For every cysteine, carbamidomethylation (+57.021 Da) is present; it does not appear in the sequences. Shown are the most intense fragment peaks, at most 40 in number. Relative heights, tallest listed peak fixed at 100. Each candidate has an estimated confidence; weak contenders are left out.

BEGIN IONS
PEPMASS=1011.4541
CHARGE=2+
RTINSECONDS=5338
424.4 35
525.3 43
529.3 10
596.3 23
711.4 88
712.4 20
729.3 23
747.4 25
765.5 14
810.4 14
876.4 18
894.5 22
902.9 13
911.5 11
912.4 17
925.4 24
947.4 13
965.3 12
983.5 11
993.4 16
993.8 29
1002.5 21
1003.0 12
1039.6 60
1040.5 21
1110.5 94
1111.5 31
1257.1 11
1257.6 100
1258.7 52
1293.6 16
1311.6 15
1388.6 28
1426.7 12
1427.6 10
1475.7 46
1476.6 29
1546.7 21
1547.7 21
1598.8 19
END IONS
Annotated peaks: y_3 424.4; y_4 525.3; b_6-H2O 529.3; y_5 596.3; y_6 711.4; y_6 13C 712.4; b_8-H2O 747.4; b_8 765.5; y_7 810.4; b_9-H2O 894.5; y_17^2 911.5; b_9 912.4; y_8 925.4; b_10 983.5; prec-H2O^2 1002.5; y_9 1039.6; y_9 13C 1040.5; y_10 1110.5; y_10 13C 1111.5; y_11 1257.6; y_11 13C 1258.7; b_13-H2O 1293.6; b_13 1311.6; y_12 1388.6; b_14 1426.7; b_14 13C 1427.6; y_13 1475.7; y_13 13C 1476.6; y_14 1546.7; y_14 13C 1547.7; b_16 1598.8
Candidates, best first: {"TVSSTASMFANDVDATYNK": "99%"}
Modified residues: none; Error: -5.5 ppm; Intensity explained: 87%; Bond coverage: 13 of 18; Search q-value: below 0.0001; Organism: Prymnesium parvum

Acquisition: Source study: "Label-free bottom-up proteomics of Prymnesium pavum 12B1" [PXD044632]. The sample derives from Prymnesium parvum. Conditions of this sample: strain: 12B1; material: lyophilized cell pellet; extract: tryptic peptides (urea/SDS lysate). The peptides result from digestion with trypsin. Instrument: Orbitrap Fusion (fragmentation by CID). Expect fragment mass errors of up to 0.5 m/z.